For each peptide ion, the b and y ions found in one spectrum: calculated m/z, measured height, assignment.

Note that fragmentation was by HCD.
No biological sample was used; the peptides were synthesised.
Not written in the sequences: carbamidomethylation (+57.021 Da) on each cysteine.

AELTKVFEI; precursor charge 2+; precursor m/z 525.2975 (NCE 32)
mz[132.102]=40 = y1+
mz[201.087]=100 = b2+
mz[261.145]=5 = y2+
mz[314.171]=10 = b3+
mz[408.213]=5 = y3+
mz[415.219]=10 = b4+
mz[425.258]=1 = y7++
mz[507.281]=4 = y4+
mz[543.314]=3 = b5+
mz[635.376]=19 = y5+
mz[642.382]=16 = b6+
mz[736.424]=38 = y6+
mz[789.451]=13 = b7+
mz[849.508]=43 = y7+
mz[918.493]=13 = b8+
mz[978.551]=2 = y8+

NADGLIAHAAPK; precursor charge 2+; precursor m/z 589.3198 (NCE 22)
mz[147.113]=2 = y1+
mz[186.087]=61 = b2+
mz[244.166]=62 = y2+
mz[301.114]=23 = b3+
mz[315.203]=18 = y3+
mz[358.136]=21 = b4+
mz[386.240]=13 = y4+
mz[439.266]=29 = y9++
mz[471.220]=45 = b5+
mz[496.780]=62 = y10++
mz[523.299]=31 = y5+
mz[532.298]=34 = y11++
mz[584.304]=26 = b6+
mz[594.336]=83 = y6+
mz[655.341]=9 = b7+
mz[707.420]=100 = y7+
mz[792.400]=13 = b8+
mz[820.504]=15 = y8+
mz[863.437]=19 = b9+
mz[877.525]=63 = y9+
mz[934.474]=71 = b10+
mz[992.552]=79 = y10+

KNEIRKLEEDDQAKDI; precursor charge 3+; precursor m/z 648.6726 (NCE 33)
mz[132.102]=14 = y1+
mz[243.140]=7 = b4++
mz[243.145]=7 = b2+
mz[247.129]=43 = y2+
mz[372.188]=8 = b3+
mz[375.224]=45 = y3+
mz[441.780]=8 = b7++
mz[446.261]=10 = y4+
mz[485.272]=4 = b4+
mz[506.301]=16 = b8++
mz[570.822]=11 = b9++
mz[574.320]=8 = y5+
mz[628.336]=27 = b10++
mz[641.373]=12 = b5+
mz[685.849]=71 = b11++
mz[689.346]=8 = y6+
mz[730.373]=9 = y12++
mz[749.878]=66 = b12++
mz[769.468]=7 = b6+
mz[785.397]=100 = b13++
mz[786.915]=10 = y13++
mz[804.373]=4 = y7+
mz[849.444]=12 = b14++
mz[851.436]=9 = y14++
mz[882.552]=5 = b7+
mz[906.958]=8 = b15++
mz[908.458]=30 = y15++
mz[933.416]=4 = y8+
mz[1011.595]=4 = b8+
mz[1255.664]=3 = b10+
mz[1370.691]=8 = b11+